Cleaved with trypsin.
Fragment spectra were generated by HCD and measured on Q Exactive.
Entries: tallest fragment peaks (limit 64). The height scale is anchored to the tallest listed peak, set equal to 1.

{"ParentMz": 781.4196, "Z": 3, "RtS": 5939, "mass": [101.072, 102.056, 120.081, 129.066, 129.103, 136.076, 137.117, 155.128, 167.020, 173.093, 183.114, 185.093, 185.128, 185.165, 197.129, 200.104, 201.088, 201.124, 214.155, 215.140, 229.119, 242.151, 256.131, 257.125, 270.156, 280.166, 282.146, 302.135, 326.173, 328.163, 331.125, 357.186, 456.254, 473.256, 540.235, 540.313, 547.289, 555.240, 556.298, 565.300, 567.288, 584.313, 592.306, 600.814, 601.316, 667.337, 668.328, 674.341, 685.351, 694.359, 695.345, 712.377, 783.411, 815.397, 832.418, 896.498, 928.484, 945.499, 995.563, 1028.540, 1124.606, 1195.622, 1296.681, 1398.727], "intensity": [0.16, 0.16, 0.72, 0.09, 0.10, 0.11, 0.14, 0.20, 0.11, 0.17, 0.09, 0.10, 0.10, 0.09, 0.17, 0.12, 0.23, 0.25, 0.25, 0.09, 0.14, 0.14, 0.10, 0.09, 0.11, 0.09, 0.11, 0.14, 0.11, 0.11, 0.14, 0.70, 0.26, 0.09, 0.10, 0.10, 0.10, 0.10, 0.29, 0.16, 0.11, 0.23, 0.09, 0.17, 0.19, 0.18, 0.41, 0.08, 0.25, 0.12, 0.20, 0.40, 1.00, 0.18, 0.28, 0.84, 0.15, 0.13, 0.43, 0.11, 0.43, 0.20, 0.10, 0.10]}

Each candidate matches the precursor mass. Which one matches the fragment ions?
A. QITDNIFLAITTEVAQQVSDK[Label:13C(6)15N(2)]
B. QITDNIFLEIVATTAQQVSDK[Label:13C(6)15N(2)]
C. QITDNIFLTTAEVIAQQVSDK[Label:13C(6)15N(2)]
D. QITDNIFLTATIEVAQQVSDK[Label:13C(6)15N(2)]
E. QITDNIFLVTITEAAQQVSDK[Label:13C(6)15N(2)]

C - QITDNIFLTTAEVIAQQVSDK[Label:13C(6)15N(2)].

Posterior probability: 0.99
Peak labels: 155.13 y1 | 270.16 y2 | 357.19 y3 | 456.25 y4 | 584.31 y5 | 712.38 y6 | 783.41 y7 | 896.50 y8 | 995.56 y9 | 1124.61 y10 | 1195.62 y11 | 1296.68 y12 | 242.15 b2 | 685.35 b6 | 832.42 b7 | 945.50 b8 | 137.12 y1-H2O | 567.29 y5-NH3 | 694.36 y6-H2O | 695.35 y6-NH3 | 326.17 b3-NH3 | 555.24 b5-NH3 | 667.34 b6-H2O | 668.33 b6-NH3 | 815.40 b7-NH3 | 928.48 b8-NH3 | 1028.54 b9-H2O | 101.07 a1 | 214.16 a2 | 173.09 internal-TA | 185.13 internal-IA | 197.13 internal-IT-H2O | 200.10 internal-AQ | 201.09 internal-AE | 201.12 internal-EV-CO | 215.14 internal-IT | 229.12 internal-EV | 257.13 internal-QQ | 302.14 internal-TAE | 328.16 internal-AQQ | 331.13 internal-TDN | 102.06 immonium E | 120.08 immonium F